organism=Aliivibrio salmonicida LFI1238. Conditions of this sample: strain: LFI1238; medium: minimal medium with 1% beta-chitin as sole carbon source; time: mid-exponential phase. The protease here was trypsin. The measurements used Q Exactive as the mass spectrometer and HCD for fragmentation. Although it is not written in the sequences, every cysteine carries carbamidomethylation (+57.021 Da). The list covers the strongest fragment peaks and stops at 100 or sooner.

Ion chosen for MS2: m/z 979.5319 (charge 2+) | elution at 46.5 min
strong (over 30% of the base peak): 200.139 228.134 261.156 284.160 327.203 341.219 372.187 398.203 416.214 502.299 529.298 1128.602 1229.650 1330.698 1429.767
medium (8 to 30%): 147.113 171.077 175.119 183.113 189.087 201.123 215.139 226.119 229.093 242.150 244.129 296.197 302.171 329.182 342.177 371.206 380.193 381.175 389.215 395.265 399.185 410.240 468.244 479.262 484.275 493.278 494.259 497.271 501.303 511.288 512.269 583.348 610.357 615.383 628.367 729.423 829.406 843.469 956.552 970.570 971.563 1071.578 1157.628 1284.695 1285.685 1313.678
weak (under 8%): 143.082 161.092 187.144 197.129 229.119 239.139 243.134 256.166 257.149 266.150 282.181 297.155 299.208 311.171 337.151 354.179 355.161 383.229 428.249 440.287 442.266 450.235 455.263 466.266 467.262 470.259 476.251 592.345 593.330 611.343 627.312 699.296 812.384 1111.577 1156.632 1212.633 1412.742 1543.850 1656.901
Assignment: STINLVTTGDINNILQNK, probability 99%
Chemical formula: C83H144N24O30 | Precursor error: +0.6 ppm | Intensity explained: 72% | Cleavages seen: 14 of 17 | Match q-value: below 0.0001 | Protein: Lipoprotein (VSAL_I2211, B6EIM6) | Position in protein: 25-42 | Neutral mass: 1957.049 Da | Order taken from the database: S1-T2
Identified fragments: 147.113 y1; 161.092 a2; 171.077 b2-H2O; 183.113 int VT-H2O; 187.144 int TI-CO; 189.087 b2; 197.129 int TI-H2O; 200.139 int IN-CO; 201.123 int VT; 215.139 int TI; 228.134 int IN; 229.093 int NN; 229.119 int DI; 242.150 int LQ; 244.129 y2-NH3; 261.156 y2; 284.160 b3-H2O; 302.171 b3; 311.171 int TIN-H2O; 327.203 int NLV; 329.182 int TIN; 341.219 int INL; 342.177 int INN; 371.206 y3-H2O; 372.187 y3-NH3; 389.215 y3; 398.203 b4-H2O; 399.185 b4-NH3; 416.214 b4; 428.249 int NLVT; 440.287 int INLV; 442.266 int TINL; 455.263 int INNI; 501.303 a5; 502.299 y4; 511.288 b5-H2O; 512.269 b5-NH3; 529.298 b5; 610.357 b6-H2O; 611.343 b6-NH3; 615.383 y5; 628.367 b6; 843.469 y7; 956.552 y8; 1071.578 y9; 1111.577 y10-NH3; 1128.602 y10; 1313.678 y12-NH3; 1330.698 y12; 1412.742 y13-NH3; 1429.767 y13; 1656.901 y15